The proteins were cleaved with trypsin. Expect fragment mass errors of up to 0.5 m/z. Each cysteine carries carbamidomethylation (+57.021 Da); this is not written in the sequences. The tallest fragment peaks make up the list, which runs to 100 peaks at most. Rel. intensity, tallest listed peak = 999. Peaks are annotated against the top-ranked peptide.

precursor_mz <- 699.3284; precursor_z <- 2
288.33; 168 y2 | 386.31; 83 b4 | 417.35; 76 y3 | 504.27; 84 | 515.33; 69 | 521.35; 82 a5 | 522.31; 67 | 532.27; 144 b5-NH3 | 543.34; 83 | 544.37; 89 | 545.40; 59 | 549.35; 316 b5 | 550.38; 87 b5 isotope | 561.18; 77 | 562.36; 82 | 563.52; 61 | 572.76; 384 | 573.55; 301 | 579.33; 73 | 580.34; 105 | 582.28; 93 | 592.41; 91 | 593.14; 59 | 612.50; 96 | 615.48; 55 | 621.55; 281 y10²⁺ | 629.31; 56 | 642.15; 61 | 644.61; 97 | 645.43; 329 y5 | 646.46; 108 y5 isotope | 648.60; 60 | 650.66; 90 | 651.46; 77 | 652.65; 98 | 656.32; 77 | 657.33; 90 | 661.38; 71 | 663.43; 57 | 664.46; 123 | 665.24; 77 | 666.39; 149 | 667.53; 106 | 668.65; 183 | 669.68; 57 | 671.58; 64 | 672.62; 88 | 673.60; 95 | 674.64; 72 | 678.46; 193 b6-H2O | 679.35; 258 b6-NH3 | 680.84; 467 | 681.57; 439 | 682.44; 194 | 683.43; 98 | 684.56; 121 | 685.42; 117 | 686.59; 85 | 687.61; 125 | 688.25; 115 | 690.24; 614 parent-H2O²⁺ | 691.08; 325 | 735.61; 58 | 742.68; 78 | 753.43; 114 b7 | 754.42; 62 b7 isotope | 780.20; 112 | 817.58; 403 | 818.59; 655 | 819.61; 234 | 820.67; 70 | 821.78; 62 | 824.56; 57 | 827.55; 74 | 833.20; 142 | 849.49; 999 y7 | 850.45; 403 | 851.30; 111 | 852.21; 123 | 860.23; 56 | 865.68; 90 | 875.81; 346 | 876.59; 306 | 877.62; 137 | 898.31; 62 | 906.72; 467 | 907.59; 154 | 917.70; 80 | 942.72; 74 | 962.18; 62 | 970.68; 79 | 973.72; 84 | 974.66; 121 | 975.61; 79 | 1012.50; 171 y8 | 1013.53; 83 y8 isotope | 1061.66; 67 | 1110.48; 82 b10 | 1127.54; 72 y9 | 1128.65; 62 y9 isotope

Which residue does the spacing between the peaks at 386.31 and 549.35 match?
A difference of 163.04 is observed; it matches tyrosine (Y), residue mass 163.06.

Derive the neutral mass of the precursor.
A neutral mass of 1396.642 Da follows from (m/z − 1.00728) × 2.

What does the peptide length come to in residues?
12 amino acid residues.

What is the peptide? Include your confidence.
GVNDYFGPMEIR
Confidence: firm

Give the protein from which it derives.
Receptor protein-tyrosine kinase (A0A8W8M852), residues 751 to 762; the same sequence is also encoded elsewhere (other genes: 2).

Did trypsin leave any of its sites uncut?
Missed sites: 0.

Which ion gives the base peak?
The ion observed at m/z 849.49 is y7. It represents the last 7 residues (FGPMEIR), charge 1+.

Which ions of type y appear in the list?
y2, y3, y5, y7, y8, y9 and y10.